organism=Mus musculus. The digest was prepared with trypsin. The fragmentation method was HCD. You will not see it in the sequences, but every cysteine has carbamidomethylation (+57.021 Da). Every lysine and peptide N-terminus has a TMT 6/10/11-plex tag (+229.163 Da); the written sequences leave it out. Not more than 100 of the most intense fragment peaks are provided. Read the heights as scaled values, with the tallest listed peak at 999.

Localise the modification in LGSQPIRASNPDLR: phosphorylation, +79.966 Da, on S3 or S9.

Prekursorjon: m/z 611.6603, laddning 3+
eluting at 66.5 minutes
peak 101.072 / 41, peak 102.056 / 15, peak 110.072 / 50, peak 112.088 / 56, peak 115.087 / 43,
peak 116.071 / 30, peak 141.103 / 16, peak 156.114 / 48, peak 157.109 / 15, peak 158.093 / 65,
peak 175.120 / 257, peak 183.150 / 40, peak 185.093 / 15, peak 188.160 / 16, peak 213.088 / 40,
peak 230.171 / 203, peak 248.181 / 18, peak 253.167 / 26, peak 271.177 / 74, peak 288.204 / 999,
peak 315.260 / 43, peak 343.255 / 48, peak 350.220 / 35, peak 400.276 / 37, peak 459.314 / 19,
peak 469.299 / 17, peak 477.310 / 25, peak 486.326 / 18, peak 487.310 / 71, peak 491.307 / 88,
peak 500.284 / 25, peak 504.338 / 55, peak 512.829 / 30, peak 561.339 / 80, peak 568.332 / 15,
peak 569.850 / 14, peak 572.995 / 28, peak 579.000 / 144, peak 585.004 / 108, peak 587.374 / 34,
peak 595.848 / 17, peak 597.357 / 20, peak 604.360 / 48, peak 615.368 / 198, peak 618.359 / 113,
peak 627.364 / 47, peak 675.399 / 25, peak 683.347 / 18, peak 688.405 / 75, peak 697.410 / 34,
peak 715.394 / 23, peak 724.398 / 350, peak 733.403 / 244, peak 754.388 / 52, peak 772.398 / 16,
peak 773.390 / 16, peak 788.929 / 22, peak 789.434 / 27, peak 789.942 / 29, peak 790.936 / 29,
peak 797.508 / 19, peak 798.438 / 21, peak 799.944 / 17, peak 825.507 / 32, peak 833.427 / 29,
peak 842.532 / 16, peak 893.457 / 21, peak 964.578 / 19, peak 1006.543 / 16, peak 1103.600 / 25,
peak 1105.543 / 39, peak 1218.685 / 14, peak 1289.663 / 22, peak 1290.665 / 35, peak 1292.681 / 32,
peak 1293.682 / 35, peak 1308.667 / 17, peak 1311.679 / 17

The site is S9: LGSQPIRAS(ph)NPDLR. Judged by b3 at 487.310, b7 2+ at 491.307 and b4 at 615.368, the fit is to S9 and not to S3.

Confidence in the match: firm, 99%
Peak identities:
* 101.07 = immonium Q
* 112.09 = immonium R-NH3
* 157.11 = y1-H2O
* 158.09 = y1-NH3
* 175.12 = y1
* 185.09 = int. PD-CO
* 213.09 = int. PD
* 230.17 = whole tag
* 271.18 = y2-NH3
* 288.20 = y2
* 315.26 = a1
* 343.26 = b1
* 400.28 = b2
* 459.31 = a3
* 469.30 = b3-H2O
* 487.31 = b3
* 491.31 = b7 2+
* 500.28 = y4
* 561.34 = b9-H3PO4 2+
* 579.00 = prec-H3PO4 3+
* 587.37 = a4
* 597.36 = b4-H2O
* 615.37 = b4
* 618.36 = b10-H3PO4 2+
* 683.35 = y6-H3PO4
* 724.40 = b12-H3PO4 2+
* 754.39 = y7-H3PO4
* 773.39 = b12 2+
* 797.51 = a6
* 825.51 = b6
* 964.58 = b7-NH3